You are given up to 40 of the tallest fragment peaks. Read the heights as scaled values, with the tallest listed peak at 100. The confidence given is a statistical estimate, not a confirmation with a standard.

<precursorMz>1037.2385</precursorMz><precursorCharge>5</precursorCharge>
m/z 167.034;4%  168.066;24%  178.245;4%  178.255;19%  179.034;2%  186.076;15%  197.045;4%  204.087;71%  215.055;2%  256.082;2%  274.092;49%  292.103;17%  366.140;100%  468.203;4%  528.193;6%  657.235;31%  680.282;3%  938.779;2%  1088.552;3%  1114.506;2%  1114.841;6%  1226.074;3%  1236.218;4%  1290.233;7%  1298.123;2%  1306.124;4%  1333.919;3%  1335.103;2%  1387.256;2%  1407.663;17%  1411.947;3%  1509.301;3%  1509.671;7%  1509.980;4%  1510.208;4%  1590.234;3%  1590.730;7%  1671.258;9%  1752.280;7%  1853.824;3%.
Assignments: none made
Candidates: no reliable match
Precursor neutral mass: 5181.156 Da

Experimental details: Sample from Homo sapiens. The proteins had been digested by trypsin. Which instrument and fragmentation? Orbitrap Fusion Lumos and HCD.